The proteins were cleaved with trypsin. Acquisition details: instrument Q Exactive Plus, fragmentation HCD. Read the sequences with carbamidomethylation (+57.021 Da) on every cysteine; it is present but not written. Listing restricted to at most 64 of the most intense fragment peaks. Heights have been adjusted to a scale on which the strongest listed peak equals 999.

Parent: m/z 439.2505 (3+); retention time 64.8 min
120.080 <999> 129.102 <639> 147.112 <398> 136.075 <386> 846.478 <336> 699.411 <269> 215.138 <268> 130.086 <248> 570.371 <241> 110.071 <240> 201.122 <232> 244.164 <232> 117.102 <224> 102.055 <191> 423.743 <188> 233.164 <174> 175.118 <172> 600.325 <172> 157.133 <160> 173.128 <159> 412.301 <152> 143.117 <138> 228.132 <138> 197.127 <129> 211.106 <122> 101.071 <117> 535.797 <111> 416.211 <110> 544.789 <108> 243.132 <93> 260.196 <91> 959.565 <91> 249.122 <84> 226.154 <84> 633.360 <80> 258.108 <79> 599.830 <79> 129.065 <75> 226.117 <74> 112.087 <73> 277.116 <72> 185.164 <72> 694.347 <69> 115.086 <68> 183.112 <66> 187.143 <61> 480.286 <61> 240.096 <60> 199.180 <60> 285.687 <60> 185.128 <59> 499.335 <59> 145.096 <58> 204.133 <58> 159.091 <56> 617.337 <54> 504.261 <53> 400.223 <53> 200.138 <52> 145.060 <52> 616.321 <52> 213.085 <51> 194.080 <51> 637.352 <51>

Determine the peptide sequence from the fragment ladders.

The precursor is at m/z 439.2505, its charge is 3+, and its neutral mass is 1314.730 Da.

We read the y series from the C-terminus, starting from water plus a proton (19.018):
y1 147.112: +128.094 = K
y2 244.164: +97.052 = P
y4 499.335: +255.171 = possibly R + V
y5 570.371: +71.036 = A
y6 699.411: +129.040 = E
y7 846.478: +147.067 = F
y8 959.565: +113.087 = L/I
Taking the last y ion from MH+ leaves 356.17 = a gap that this step does not resolve

Beginning at a proton (1.007), read the b ions from the N-terminus:
b2 228.132: +227.125 = possibly A + R, or L/I + N, or Q + V
b? 617.337: +389.205 = a gap that this step does not resolve

Given the precursor mass, the b ion at 228.132 and the y ion at 959.565 break bonds that are 129.05 apart: E

Putting the steps together: <227.125>ELFEA<255.171>PK. This is not a full sequence. Mass does not tell L from I, so L stands for either.

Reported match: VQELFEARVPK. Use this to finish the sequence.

The gap of 227.125 is VQ, calculated 227.127.
The gap of 255.171 is RV, calculated 255.170.
Calculated mass 1314.730 Da; observed 1314.730 Da.

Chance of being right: 0.99
Peak identities: 120.080 = immonium F, 129.102 = y1-18, 147.112 = y1, 846.478 = y7, 699.411 = y6, 215.138 = int. EL-28, 130.086 = y1-17, 570.371 = y5, 244.164 = y2, 102.055 = immonium E, 423.743 = y7(2+), 600.325 = y10-17(2+), 228.132 = b2, 197.127 = int. VP, 211.106 = b2-17, 101.071 = immonium Q, 535.797 = y9-18(2+), 243.132 = int. EL, 959.565 = y8, 249.122 = int. FE-28, 226.154 = y2-18, 258.108 = int. QE, 599.830 = y10-18(2+), 112.087 = immonium R-17, 277.116 = int. FE, 480.286 = y8(2+), 240.096 = int. QE-18, 285.687 = y5(2+), 499.335 = y4, 617.337 = b5, 200.138 = a2